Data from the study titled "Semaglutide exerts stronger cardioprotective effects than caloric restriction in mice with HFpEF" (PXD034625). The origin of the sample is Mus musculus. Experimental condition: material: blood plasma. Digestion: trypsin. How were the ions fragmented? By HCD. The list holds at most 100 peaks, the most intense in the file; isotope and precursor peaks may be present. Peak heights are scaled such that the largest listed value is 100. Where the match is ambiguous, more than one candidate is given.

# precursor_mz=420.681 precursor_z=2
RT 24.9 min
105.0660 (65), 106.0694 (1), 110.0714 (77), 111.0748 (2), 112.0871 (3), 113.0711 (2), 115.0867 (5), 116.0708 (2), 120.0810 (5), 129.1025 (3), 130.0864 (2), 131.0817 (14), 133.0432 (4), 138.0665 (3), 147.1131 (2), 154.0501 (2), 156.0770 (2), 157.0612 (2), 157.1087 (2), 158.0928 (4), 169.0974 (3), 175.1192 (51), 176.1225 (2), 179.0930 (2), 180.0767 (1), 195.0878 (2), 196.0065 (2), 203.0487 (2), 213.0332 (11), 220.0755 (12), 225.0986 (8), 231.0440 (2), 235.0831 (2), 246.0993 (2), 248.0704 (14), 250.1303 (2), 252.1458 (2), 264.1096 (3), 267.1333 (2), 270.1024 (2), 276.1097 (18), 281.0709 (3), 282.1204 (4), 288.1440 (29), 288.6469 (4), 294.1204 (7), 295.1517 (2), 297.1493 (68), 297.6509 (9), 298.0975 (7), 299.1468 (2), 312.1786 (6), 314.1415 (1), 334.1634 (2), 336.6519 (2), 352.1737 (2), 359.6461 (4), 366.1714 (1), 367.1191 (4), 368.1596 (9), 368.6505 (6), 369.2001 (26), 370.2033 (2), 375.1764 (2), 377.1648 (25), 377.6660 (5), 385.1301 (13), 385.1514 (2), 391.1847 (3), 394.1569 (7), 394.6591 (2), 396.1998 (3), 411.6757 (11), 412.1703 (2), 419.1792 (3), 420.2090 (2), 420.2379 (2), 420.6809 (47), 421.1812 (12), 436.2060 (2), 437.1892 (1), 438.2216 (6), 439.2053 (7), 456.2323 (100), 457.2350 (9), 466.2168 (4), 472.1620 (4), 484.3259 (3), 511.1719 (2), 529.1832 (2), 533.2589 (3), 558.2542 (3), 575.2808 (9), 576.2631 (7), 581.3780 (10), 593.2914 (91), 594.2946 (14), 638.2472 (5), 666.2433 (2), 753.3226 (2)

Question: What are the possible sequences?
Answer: SC[Carbamidomethyl]HSGHR
Assignment confidence: very strong

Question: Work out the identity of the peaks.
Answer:
m/z 175.1192: y1
m/z 312.1786: y2
m/z 369.2001: y3
m/z 456.2323: y4
m/z 593.2914: y5
m/z 297.1493: y5(2+)
m/z 753.3226: y6
m/z 377.1648: y6(2+)
m/z 248.0704: b2
m/z 385.1301: b3
m/z 472.1620: b4
m/z 529.1832: b5
m/z 666.2433: b6
m/z 157.1087: y1-H2O
m/z 158.0928: y1-NH3
m/z 295.1517: y2-NH3
m/z 352.1737: y3-NH3
m/z 438.2216: y4-H2O
m/z 439.2053: y4-NH3
m/z 575.2808: y5-H2O
m/z 576.2631: y5-NH3
m/z 288.1440: y5-H2O(2+)
m/z 368.1596: y6-H2O(2+)
m/z 368.6505: y6-NH3(2+)
m/z 367.1191: b3-H2O
m/z 511.1719: b5-H2O
m/z 220.0755: a2
m/z 638.2472: a6
m/z 411.6757: precursor-H2O(2+)
m/z 412.1703: precursor-NH3(2+)
m/z 420.6809: precursor(2+)
m/z 195.0878: internal GH
m/z 225.0986: internal HS
m/z 264.1096: internal HSG-H2O
m/z 270.1024: internal C[Carbamidomethyl]H-CO
m/z 282.1204: internal HSG
m/z 298.0975: internal C[Carbamidomethyl]H
m/z 419.1792: internal HSGH
m/z 110.0714: imm H
m/z 112.0871: imm R-NH3
m/z 133.0432: imm C(cam)
m/z 111.0748: imm H 13C
m/z 176.1225: y1 13C
m/z 288.6469: y5-H2O(2+) 13C
m/z 297.6509: y5(2+) 13C
m/z 370.2033: y3 13C
m/z 377.6660: y6(2+) 13C
m/z 421.1812: precursor(2+) 13C
m/z 457.2350: y4 13C
m/z 594.2946: y5 13C